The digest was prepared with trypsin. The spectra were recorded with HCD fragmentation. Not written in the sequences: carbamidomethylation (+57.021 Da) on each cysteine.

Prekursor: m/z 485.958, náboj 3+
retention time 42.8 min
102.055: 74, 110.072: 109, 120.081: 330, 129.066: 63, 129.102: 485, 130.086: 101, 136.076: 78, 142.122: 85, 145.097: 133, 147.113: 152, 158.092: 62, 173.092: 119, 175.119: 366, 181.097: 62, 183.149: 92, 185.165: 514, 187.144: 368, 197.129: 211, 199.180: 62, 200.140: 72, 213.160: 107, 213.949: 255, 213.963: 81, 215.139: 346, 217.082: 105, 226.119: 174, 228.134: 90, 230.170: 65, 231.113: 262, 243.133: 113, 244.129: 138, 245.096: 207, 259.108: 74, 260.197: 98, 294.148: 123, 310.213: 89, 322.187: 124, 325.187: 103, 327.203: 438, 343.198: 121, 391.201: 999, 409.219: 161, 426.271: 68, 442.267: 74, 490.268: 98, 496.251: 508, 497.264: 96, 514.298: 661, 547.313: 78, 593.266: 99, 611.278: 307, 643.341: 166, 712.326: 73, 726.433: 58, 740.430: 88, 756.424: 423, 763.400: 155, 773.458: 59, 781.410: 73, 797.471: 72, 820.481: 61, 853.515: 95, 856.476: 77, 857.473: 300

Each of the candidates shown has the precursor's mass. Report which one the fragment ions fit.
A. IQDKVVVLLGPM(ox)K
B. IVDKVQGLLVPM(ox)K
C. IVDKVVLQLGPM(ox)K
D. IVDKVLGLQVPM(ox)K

Answer: B, IVDKVQGLLVPM(ox)K. Tally of matched b and y ions: 4 for A, 8 for B, 4 for C and 5 for D.

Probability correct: 99%
Peak assignments: 129.102 y1-H2O, 130.086 y1-NH3, 147.113 y1, 185.165 a2, 213.160 b2, 294.148 y2, 310.213 internal LVP, 327.203 y3-CH4SO, 343.198 internal VDK, 391.201 y3, 426.271 y4-CH4SO, 442.267 internal VDKV, 490.268 y4, 740.430 b7, 773.458 y7, 853.515 b8